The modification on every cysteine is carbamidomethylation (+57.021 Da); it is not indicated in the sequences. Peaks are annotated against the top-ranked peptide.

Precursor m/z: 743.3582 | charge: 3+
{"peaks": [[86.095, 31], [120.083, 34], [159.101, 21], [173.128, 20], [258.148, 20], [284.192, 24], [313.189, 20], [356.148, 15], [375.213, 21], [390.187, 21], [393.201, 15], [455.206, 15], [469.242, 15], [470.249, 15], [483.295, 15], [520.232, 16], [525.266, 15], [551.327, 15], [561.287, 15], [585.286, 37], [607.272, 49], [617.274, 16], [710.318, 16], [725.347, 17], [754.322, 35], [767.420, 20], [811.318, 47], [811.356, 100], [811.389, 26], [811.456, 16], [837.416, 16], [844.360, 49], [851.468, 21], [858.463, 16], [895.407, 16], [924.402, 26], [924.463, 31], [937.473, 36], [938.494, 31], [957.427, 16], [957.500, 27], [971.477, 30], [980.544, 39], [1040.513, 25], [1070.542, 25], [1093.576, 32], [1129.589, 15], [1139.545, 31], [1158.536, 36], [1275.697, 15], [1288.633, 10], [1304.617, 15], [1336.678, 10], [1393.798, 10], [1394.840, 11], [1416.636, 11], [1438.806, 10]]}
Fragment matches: 86.095 is Imm-L/I, 120.083 is Imm-F, 258.148 is y2-H2O, 520.232 is y4, 754.322 is y6, 811.356 is y7, 844.360 is b7, 1070.542 is b9, 1139.545 is b10-H2O, 1158.536 is y10, 1304.617 is b11
Assignment: VPPFQDCILSFLGFSDEEK
Probability: 90%
Calculated mass: 2227.0507 Da; Precursor error: +0.9 ppm; Explained intensity: 29%; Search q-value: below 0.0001; From protein: Protein ECT2 (ECT2, Q9H8V3); Position in protein: 268-286; Taxon: Homo sapiens; Observed mass: 2227.053 Da; Order not shown by the fragments: V1-C7, S10-F11, F14-S15, D16-K19

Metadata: Sample: Homo sapiens. enzyme=trypsin. The experiment used TripleTOF 5600 as its mass spectrometer.